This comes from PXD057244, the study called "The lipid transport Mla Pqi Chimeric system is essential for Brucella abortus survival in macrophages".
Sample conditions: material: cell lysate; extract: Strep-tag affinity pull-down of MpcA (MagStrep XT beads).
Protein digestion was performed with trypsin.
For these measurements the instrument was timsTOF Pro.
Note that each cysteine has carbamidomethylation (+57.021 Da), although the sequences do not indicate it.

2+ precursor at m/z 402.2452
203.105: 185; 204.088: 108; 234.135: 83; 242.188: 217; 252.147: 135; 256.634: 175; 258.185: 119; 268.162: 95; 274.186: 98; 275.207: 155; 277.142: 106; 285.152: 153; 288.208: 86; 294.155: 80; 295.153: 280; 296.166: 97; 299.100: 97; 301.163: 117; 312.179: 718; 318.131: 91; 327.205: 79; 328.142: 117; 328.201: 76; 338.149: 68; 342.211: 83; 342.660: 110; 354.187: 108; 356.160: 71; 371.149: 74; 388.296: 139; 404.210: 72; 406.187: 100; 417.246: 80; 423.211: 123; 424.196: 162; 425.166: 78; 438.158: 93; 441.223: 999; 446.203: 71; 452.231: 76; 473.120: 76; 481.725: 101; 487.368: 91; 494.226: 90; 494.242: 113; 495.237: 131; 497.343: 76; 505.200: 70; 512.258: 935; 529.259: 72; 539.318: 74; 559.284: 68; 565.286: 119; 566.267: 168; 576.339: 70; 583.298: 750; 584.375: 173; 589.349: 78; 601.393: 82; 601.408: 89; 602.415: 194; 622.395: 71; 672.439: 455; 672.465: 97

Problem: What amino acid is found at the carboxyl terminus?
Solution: K, that is, lysine.

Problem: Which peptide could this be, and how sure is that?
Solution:
#1 MANVLKK (secure)

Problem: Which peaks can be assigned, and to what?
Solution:
| m/z | ion |
|---|---|
| 258.185 | y2-NH3+ |
| 275.207 | y2+ |
| 327.205 | int(NVL) |
| 388.296 | y3+ |
| 487.368 | y4+ |
| 512.258 | b5-NH3+ |
| 584.375 | y5-NH3+ |
| 601.408 | y5+ |
| 672.439 | y6+ |